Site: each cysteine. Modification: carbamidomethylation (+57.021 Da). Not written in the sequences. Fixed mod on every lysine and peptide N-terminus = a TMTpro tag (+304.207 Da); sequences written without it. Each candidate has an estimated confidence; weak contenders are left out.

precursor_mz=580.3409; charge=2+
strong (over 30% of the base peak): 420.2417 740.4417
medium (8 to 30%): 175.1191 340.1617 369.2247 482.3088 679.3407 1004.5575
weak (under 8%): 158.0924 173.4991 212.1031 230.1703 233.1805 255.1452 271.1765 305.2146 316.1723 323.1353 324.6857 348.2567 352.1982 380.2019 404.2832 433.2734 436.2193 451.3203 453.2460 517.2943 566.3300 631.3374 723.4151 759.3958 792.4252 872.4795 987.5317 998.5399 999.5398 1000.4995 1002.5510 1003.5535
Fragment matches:
  158.0924 y1-NH3
  175.1191 y1
  212.1031 int PN
  271.1765 y2-NH3
  305.2146 whole tag
  340.1617 int PNQ
  420.2417 b1
  453.2460 int PNQL
  517.2943 b2
  566.3300 int PNQLI
  631.3374 b3
  723.4151 y6-NH3
  740.4417 y6
  759.3958 b4
  872.4795 b5
Top candidate: DPNQLIR
Estimated confidence: 99%
Mods: only the fixed ones; Calculated monoisotopic mass: 1158.6682 Da; Precursor error: -0.8 ppm; Matched intensity: 61%; Backbone bonds with an ion: 6 of 6; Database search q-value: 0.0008

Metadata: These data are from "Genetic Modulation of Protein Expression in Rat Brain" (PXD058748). Biological source: Rattus norvegicus. Sample details: material: whole brain. The digesting enzyme was trypsin. Mass spectrometer Orbitrap Fusion, fragmentation HCD.